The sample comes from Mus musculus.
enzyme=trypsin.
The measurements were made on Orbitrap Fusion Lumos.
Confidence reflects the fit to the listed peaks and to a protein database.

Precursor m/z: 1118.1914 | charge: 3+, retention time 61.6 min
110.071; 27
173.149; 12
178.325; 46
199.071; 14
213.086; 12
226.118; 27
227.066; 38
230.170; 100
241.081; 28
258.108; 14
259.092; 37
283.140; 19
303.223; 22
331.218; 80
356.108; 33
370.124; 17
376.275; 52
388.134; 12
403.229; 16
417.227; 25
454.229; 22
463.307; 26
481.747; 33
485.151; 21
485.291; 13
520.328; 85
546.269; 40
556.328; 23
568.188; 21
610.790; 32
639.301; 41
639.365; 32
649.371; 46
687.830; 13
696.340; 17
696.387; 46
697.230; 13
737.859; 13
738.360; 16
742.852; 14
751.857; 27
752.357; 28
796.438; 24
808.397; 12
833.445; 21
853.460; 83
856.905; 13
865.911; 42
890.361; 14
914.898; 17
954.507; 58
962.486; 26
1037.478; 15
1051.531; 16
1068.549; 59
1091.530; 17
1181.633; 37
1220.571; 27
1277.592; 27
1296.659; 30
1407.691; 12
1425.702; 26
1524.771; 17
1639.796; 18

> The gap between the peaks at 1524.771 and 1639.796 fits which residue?
The peaks are 115.025 apart, matching aspartate (D) with residue mass 115.027.

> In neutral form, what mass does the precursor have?
3351.552 Da; that is (m/z − 1.00728) times 3.

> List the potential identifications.
[TMT6plex]-TPGAT[Phospho]GHEEEGPQLDVEDLNTGFEGSK[TMT6plex]
ID confidence: 0.99

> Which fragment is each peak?
110.071 is immonium H; 226.118 is internal PQ; 230.170 is whole tag; 241.081 is internal EE-H2O; 259.092 is internal EE; 283.140 is internal GPQ; 303.223 is a_1; 331.218 is b_1; 370.124 is internal EEE-H2O; 376.275 is y_1; 388.134 is internal EEE; 417.227 is b_7-H3PO4²⁺; 454.229 is internal PQLD; 463.307 is y_2; 481.747 is b_8-H3PO4²⁺; 485.291 is b_3; 520.328 is y_3; 546.269 is b_9-H3PO4²⁺; 556.328 is b_4; 610.790 is b_10-H3PO4²⁺; 639.301 is b_11-H3PO4²⁺; 639.365 is b_5-H3PO4; 649.371 is y_4; 687.830 is b_12-H3PO4²⁺; 696.387 is b_6-H3PO4; 751.857 is b_13-H3PO4²⁺; 752.357 is b_13-H3PO4²⁺ 13C; 796.438 is y_5; 808.397 is b_14-H3PO4²⁺; 833.445 is b_7-H3PO4; 853.460 is y_6; 865.911 is b_15-H3PO4²⁺; 914.898 is b_15²⁺; 954.507 is y_7; 962.486 is b_8-H3PO4; 1037.478 is b_18-H3PO4²⁺; 1051.531 is y_8-NH3; 1068.549 is y_8; 1091.530 is b_9-H3PO4; 1181.633 is y_9; 1220.571 is b_10-H3PO4; 1277.592 is b_11-H3PO4; 1296.659 is y_10; 1407.691 is y_11-H2O; 1425.702 is y_11; 1524.771 is y_12; 1639.796 is y_13

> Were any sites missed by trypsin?
Zero.